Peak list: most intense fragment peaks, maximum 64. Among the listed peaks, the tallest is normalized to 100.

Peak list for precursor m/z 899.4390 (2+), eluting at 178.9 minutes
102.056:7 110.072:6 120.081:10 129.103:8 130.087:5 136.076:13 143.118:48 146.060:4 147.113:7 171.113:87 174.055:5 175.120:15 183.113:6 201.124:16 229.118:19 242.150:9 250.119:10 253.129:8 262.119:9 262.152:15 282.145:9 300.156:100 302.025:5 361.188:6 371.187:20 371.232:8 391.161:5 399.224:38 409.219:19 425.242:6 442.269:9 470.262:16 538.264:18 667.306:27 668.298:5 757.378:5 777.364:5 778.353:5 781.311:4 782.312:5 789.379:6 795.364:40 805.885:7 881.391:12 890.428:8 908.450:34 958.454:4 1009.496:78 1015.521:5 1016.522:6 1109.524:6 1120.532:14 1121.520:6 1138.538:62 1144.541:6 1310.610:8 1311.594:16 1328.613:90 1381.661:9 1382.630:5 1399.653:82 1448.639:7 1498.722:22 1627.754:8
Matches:
1. AVEVAW(kyn)ETLQEEFSR | highly likely, 90%
Modified residues: oxidation to kynurenine on W6
Calculated monoisotopic mass: 1796.8581 Da
Intensity explained: 83%
Protein match: Dynamin-like GTPase OPA1, mitochondrial (OPA1, O60313)
Species: Homo sapiens
Measured neutral mass: 1796.863 Da
Marked peaks: 102.056 (immonium E), 120.081 (immonium F), 143.118 (a2), 171.113 (b2), 175.120 (y1), 201.124 (internal VE-CO), 229.118 (internal VE), 242.150 (internal LQ), 262.119 (internal AW(kyn)), 262.152 (y2), 282.145 (b3-H2O), 300.156 (b3), 361.188 (internal VAW(kyn)), 371.232 (a4), 391.161 (internal AW(kyn)E), 399.224 (b4), 409.219 (y3), 442.269 (a5), 470.262 (b5), 538.264 (y4), 667.306 (y5), 789.379 (b7), 795.364 (y6), 890.428 (b8), 908.450 (y7), 1009.496 (y8), 1120.532 (y9-H2O), 1121.520 (y9-NH3), 1138.538 (y9), 1310.610 (y10-H2O), 1311.594 (y10-NH3), 1328.613 (y10), 1382.630 (y11-NH3), 1399.653 (y11), 1498.722 (y12), 1627.754 (y13)

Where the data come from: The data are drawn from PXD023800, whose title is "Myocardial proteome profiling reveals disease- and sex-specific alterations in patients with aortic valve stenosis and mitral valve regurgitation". The sample was taken from Homo sapiens. Sample details: run type: pooled QC; method: Q Exactive HF-X, label-free data-dependent acquisition, unfractionated. Proteins were digested with trypsin. Method used for fragmentation: HCD.